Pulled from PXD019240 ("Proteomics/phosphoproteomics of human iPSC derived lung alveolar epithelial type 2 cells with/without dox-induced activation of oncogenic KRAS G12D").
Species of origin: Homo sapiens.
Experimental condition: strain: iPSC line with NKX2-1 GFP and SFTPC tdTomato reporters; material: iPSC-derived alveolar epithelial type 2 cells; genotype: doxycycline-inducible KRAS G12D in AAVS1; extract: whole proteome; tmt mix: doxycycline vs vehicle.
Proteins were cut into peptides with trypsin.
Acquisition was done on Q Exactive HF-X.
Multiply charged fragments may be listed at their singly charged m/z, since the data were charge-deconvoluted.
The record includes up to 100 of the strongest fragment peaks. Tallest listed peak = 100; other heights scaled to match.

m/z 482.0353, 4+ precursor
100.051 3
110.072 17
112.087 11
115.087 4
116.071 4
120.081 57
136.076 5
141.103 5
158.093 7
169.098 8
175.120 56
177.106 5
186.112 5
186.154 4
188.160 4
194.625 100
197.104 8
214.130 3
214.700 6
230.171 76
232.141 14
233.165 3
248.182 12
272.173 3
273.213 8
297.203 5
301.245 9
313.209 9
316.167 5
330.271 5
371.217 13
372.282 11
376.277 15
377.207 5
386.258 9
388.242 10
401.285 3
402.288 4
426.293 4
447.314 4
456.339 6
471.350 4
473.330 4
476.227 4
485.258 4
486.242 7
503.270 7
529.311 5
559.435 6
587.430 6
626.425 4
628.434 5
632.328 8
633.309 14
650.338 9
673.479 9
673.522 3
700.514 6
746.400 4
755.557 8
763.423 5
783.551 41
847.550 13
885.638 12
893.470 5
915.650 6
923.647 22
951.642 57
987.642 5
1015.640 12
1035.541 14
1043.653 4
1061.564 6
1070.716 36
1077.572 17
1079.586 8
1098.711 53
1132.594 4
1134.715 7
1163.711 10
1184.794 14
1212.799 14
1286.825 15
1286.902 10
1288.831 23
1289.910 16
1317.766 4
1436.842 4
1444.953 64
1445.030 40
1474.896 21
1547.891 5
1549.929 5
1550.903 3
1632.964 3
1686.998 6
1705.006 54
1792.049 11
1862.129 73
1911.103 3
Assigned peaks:
112.087  Imm-R-NH3
120.081  Imm-F
158.093  y1-NH3
175.120  y1
186.112  y3-NH3++
194.625  y3++
230.171  whole tag
313.209  y2-H2O
316.167  internal-PAF
371.217  y3-NH3
377.207  b1
388.242  y3
426.293  b2-CH4SO
476.227  internal-FDGR
485.258  y4-H2O
486.242  y4-NH3
503.270  y4
632.328  y5-H2O
633.309  y5-NH3
650.338  y5
746.400  y6-NH3
763.423  y6
783.551  b3-CH4SO
847.550  b3
893.470  y7-NH3
951.642  b5-CH4SO
987.642  a5
1015.640  b5
1061.564  y9-NH3
1098.711  b6-CH4SO
Interpretation: [TMT6plex]-M[Oxidation]LK[TMT6plex]PAFIFDGRR (very strong, 99%)
Modifications: a TMT 6/10/11-plex tag on the N-terminus, oxidation on M1 and a TMT 6/10/11-plex tag on K3; Molecular formula: C83[13C]8H147N21[15N]2O20S; Calculated monoisotopic mass: 1924.1123 Da; Mass error: -0.1 ppm; Bonds covered: 8 of 11; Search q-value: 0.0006; Source protein: UDP-glucose 6-dehydrogenase (UGDH, O60701); Species: Homo sapiens; Precursor neutral mass: 1924.112 Da; Stretches of unproven order: L2-K3, P4-A5, G10-R11